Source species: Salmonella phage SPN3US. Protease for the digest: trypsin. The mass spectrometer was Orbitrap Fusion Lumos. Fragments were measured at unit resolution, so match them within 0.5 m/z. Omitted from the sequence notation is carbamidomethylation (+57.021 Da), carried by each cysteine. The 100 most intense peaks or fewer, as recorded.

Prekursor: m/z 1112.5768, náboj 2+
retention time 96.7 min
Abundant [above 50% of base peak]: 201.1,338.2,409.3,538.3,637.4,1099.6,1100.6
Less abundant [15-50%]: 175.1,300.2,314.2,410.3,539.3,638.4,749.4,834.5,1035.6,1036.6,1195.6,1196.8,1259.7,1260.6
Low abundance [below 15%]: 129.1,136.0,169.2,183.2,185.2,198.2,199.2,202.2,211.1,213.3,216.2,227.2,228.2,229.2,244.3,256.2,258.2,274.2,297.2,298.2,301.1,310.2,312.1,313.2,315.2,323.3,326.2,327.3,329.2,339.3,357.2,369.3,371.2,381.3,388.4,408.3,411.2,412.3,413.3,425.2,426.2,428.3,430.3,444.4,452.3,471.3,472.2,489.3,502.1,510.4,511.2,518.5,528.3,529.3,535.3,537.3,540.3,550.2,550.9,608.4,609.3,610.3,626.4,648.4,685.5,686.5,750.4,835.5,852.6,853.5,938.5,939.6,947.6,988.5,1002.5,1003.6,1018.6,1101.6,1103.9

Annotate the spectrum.
y_1 = 175.1 | y_2 = 274.2 | y_3 = 388.4 | y_4 = 535.3 | y_5 = 648.4 | y_6 = 749.4 | y_9 = 1002.5 | y_10 = 1099.6 | y_10^2 = 550.2 | y_11 = 1259.7 | b_3 = 338.2 | b_4 = 409.3 | b_5 = 538.3 | b_6 = 637.4 | b_8 = 852.6 | y_2-18 = 256.2 | y_3-17 = 371.2 | b_8-18 = 834.5 | b_9-18 = 947.6 | a_3 = 310.2 | a_4 = 381.3 | a_5 = 510.4 | a_6 = 609.3 | precursor-18^2 = 1103.9 | b_5 13C = 539.3 | b_6 13C = 638.4 | y_6 13C = 750.4 | y_9 13C = 1003.6

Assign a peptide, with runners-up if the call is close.
1. [Gln->pyro-Glu]-QLLAEVQSICPPGVTIM[Oxidation]NVR, almost certain

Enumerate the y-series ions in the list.
y1, y2, y3, y4, y5, y6, y9, y10 and y11.